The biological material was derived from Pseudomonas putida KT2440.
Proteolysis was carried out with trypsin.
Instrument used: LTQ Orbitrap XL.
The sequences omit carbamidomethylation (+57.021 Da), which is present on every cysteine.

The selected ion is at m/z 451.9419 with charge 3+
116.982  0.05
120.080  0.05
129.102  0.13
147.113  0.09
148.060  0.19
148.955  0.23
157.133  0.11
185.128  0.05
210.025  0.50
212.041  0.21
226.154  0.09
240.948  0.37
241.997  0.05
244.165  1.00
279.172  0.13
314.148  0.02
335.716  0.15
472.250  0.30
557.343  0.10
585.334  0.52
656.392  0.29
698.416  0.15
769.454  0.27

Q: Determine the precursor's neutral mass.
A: 1352.804 Da, obtained as 3 × (m/z − 1.00728).

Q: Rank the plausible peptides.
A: SLRDIIAILDPK 99%

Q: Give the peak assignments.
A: 147.113 = y1, 244.165 = y2, 656.392 = y6, 472.250 = b4, 585.334 = b5, 698.416 = b6, 769.454 = b7, 129.102 = y1-H2O, 226.154 = y2-H2O, 557.343 = a5, 157.133 = internal IA-CO, 185.128 = internal IA

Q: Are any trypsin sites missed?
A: The missed-cleavage count is 1, with no cut after R3.

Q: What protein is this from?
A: H-NS family protein MvaT (PP_3765, Q88GF9), residues 50 to 61.

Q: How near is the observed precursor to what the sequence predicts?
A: +0.8 ppm, based on a calculated m/z of 451.9415.

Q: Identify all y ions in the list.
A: y1, y2 and y6.